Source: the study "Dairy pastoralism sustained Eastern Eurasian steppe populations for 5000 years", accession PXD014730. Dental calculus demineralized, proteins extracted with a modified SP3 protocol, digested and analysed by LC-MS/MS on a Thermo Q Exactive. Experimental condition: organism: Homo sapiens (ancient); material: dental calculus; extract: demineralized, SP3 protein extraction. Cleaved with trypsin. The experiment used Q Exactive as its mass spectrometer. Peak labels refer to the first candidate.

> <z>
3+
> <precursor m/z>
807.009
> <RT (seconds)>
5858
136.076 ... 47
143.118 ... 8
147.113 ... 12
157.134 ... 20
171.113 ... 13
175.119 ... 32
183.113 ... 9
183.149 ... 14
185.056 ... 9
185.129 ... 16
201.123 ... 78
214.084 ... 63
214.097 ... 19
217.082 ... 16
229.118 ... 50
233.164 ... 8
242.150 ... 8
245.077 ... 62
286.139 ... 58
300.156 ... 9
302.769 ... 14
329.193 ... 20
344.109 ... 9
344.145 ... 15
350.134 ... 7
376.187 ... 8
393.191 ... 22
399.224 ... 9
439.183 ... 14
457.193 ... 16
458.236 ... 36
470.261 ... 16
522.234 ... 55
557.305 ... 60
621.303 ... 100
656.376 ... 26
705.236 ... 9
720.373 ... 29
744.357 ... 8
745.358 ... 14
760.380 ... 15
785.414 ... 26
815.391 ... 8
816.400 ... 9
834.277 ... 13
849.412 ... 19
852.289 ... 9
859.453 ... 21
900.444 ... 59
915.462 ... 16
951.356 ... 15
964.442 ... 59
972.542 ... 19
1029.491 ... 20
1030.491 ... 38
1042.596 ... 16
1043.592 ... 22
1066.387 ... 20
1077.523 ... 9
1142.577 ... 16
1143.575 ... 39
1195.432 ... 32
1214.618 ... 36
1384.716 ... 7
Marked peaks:
175.12  y1
393.19  y3
522.23  y4
621.30  y5
720.37  y6
849.41  y7
964.44  y8
1077.52  y9
350.13  b3
852.29  b7
951.36  b8
1066.39  b9
1195.43  b10
329.19  y3-64
458.24  y4-64
557.31  y5-64
656.38  y6-64
785.41  y7-64
900.44  y8-64
705.24  b6-18
834.28  b7-18
300.16  VEA internal
344.15  DEV internal
376.19  FLD internal
399.22  VVEA internal
136.08  imm(Y)
Call: EGYEQ(+0.98)DEVDEFLDEVVEAM(+15.99)R
Confidence: strong
PTMs: deamidation on Q5 and oxidation on M19 | Molecular formula: C102H151N23O43S | Bonds covered: 13 of 19 | Measured neutral mass: 2418.005 Da | Order not shown by the fragments: E1-Y3, E4-E7, A18-M19